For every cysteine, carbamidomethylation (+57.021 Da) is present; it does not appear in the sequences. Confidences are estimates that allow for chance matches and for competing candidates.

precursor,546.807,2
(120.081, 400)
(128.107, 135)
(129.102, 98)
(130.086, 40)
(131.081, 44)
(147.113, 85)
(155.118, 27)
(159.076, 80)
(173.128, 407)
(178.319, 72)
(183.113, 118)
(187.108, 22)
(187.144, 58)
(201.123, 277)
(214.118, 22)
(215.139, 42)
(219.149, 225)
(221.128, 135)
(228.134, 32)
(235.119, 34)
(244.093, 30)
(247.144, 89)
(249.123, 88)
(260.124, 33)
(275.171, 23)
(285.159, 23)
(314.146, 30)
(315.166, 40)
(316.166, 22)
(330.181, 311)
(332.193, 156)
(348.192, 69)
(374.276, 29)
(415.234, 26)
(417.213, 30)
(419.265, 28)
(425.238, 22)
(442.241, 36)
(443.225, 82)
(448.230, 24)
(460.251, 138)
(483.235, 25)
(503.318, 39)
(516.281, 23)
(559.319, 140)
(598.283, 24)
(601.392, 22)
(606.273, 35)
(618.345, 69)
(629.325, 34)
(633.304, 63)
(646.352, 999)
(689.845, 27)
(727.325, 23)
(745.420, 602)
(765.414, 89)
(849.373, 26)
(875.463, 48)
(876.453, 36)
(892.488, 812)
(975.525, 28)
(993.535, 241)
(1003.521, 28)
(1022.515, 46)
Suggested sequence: VTFVSVQGQK
P(correct): 0.99
Elemental formula: C49H81N13O15 | Intensity explained: 81% | Bonds covered: 9 of 9 | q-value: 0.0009 | Observed mass: 1091.599 Da
Assigned peaks:
147.11,y1
275.17,y2
332.19,y3
460.25,y4
559.32,y5
646.35,y6
745.42,y7
892.49,y8
993.54,y9
201.12,b2
348.19,b3
129.10,y1-H2O
130.09,y1-NH3
315.17,y3-NH3
442.24,y4-H2O
443.23,y4-NH3
629.33,y6-NH3
875.46,y8-NH3
975.53,y9-H2O
183.11,b2-H2O
330.18,b3-H2O
516.28,b5-H2O
173.13,a2
187.11,VS internal
219.15,FV-CO internal
221.13,TF-CO internal
228.13,VQ internal
247.14,FV internal
249.12,TF internal
314.15,QGQ internal
120.08,immonium F
Further peaks fit a co-eluting peptide: TGTLNEEQFDEKVK (3+, m/z 546.61): b2 159.08, b3 260.12, y3 374.28, y4 503.32, y5 618.35, y6 765.41, y8 1022.52

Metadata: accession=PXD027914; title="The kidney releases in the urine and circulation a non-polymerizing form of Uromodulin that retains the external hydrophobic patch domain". Sample conditions: organism: Homo sapiens; method: Orbitrap Fusion Lumos, trypsin digest, EThcD. Protease used: trypsin. The fragments were produced by HCD.